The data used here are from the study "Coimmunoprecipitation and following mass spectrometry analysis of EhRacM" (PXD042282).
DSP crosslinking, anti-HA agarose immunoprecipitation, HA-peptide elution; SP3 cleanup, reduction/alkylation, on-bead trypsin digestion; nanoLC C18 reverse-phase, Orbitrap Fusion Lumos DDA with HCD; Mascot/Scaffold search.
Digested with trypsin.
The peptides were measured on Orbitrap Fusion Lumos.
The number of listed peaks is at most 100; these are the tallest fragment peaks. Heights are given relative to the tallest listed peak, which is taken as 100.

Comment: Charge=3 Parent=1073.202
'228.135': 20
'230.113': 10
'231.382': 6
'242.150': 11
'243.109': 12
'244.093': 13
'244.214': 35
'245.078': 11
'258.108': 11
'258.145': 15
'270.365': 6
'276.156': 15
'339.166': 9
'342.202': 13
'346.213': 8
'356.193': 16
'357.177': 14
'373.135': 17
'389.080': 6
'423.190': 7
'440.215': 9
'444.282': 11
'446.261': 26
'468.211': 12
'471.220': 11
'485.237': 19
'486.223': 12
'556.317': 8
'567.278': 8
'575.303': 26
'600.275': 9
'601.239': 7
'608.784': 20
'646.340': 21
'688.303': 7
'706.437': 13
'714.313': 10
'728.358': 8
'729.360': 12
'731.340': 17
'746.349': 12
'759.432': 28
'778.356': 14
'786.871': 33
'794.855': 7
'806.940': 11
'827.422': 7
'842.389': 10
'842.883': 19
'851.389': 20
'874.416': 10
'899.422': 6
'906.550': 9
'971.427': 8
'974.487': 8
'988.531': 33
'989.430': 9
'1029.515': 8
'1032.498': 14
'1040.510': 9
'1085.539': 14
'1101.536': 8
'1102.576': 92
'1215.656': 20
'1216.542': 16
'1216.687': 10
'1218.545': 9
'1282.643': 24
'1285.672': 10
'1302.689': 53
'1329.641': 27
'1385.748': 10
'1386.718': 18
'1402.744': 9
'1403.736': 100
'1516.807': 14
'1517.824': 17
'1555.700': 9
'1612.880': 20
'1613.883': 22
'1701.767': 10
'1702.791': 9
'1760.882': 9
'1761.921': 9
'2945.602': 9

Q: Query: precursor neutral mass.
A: Result 3216.584 Da; calc: (m/z − 1.00728) × 3.

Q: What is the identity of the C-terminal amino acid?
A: Lysine, i.e. K.

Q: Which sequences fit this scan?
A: LNQEVM(ox)KNQDLQDEITSINTQLAEAVEK
Probability: 0.99

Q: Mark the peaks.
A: 276.156 (y2) | 446.261 (y4) | 575.303 (y5) | 646.340 (y6) | 759.432 (y7) | 988.531 (y9) | 1102.576 (y10) | 1215.656 (y11) | 1302.689 (y12) | 1403.736 (y13) | 1516.807 (y14) | 1760.882 (y16) | 228.135 (b2) | 356.193 (b3) | 485.237 (b4) | 731.340 (b6) | 1101.536 (b9) | 608.784 (b10^2) | 1329.641 (b11) | 729.360 (b12^2) | 786.871 (b13^2) | 1701.767 (b14) | 851.389 (b14^2) | 258.145 (y2-H2O) | 1085.539 (y10-NH3) | 1285.672 (y12-NH3) | 1386.718 (y13-NH3) | 339.166 (b3-NH3) | 468.211 (b4-NH3) | 567.278 (b5-NH3) | 714.313 (b6-NH3) | 600.275 (b10-NH3^2) | 1555.700 (b13-NH3) | 778.356 (b13-NH3^2) | 842.389 (b14-H2O^2) | 842.883 (b14-NH3^2) | 899.422 (b15-NH3^2) | 230.113 (internal TQ) | 242.150 (internal LQ) | 243.109 (internal NQ) | 244.093 (internal QD) | 245.078 (internal DE) | 258.108 (internal QE) | 357.177 (internal QEV) | 373.135 (internal QDE) | 471.220 (internal NQEV) | 486.223 (internal LQDE)